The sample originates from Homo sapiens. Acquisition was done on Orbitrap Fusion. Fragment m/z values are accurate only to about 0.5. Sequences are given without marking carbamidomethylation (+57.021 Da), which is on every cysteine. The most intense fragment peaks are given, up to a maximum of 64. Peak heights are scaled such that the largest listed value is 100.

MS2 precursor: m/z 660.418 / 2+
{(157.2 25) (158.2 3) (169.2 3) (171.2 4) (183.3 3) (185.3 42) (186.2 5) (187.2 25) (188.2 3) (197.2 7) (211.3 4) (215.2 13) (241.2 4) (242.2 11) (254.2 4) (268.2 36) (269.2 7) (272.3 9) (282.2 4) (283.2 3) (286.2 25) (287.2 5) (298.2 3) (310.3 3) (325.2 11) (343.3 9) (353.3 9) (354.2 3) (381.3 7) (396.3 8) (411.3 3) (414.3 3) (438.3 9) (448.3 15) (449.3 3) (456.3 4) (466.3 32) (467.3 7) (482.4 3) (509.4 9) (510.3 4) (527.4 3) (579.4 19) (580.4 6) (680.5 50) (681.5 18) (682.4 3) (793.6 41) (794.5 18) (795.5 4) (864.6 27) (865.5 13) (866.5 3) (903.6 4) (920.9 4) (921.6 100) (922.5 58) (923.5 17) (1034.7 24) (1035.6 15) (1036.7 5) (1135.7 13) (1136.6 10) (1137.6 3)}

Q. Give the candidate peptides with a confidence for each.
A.
1) ALTLGALTLPLAR(+10.01) (confidence 99%)

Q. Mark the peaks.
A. a(2) at 157.2; y(1) or b(2) at 185.3; b(3)-H2O at 268.2; b(3) at 286.2; b(4)-H2O at 381.3; b(5)-H2O at 438.3; y(4)-H2O at 448.3; b(5) at 456.3; y(4) at 466.3; y(4) M+1 at 467.3; b(6)-H2O at 509.4; b(6) at 527.4; y(5) at 579.4; y(5) M+1 at 580.4; y(6) at 680.5; y(6) M+1 at 681.5; y(7) at 793.6; y(7) M+1 at 794.5; y(8) at 864.6; y(8) M+1 at 865.5; y(9)-H2O at 903.6; y(9) at 921.6; y(9) M+1 at 922.5; y(10) at 1034.7; y(10) M+1 at 1035.6; y(11) or b(12) at 1135.7

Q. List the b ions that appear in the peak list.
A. b3, b5 and b6.

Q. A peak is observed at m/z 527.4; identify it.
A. That's b(6) at m/z 527.4, in other words the first 6 residues (ALTLGA), charge 1+.

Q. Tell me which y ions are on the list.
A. y4, y5, y6, y7, y8, y9 and y10.

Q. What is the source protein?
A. Extended synaptotagmin-1 (ESYT1, Q9BSJ8), residues 551 to 563.